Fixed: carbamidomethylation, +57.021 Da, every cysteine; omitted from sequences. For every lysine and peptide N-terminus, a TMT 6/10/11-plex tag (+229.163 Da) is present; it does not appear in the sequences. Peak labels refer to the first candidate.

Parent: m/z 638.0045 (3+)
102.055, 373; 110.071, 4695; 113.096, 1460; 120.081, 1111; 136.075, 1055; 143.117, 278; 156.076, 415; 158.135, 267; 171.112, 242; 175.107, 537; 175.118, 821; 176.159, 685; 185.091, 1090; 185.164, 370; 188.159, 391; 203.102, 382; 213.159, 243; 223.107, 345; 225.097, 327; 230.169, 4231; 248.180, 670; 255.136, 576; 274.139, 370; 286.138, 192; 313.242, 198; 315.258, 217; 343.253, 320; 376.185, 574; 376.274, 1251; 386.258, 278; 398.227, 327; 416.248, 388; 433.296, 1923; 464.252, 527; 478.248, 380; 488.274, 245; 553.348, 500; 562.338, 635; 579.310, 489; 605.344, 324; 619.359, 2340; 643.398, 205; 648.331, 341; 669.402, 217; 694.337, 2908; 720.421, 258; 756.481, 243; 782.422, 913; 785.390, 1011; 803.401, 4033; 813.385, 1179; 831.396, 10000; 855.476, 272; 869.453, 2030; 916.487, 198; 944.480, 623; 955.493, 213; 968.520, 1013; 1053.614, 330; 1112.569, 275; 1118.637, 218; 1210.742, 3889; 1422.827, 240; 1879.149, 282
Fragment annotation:
376.27	y1
433.30	y2
562.34	y3
619.36	y4
782.42	y5
869.45	y6
968.52	y7
416.25	b1
579.31	b2
694.34	b3
831.40	b4
944.48	b5
813.39	b4-H2O
1112.57	b7-H2O
803.40	a4
916.49	a5
185.16	IV-CO internal
213.16	IV internal
102.06	imm E
110.07	imm H
136.08	imm Y
230.17	intact tag
Possible peptides: {"WYN(+0.98)HIVSYGEGK": "99%"}
Elemental formula: C84[13C]8H132N18[15N]2O24 | Precursor error: -0.8 ppm | Explained intensity: 65% | Bonds covered: 11 of 11 | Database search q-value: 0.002 | Protein match: Elongation factor 1 beta central acidic region eukaryote domain-containing protein (NEMVEDRAFT_v1g173281, A7SQR0)

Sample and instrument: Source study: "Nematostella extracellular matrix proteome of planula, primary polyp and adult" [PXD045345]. The sample material stems from Nematostella vectensis. The sample was digested using trypsin. For these measurements the instrument was Q Exactive.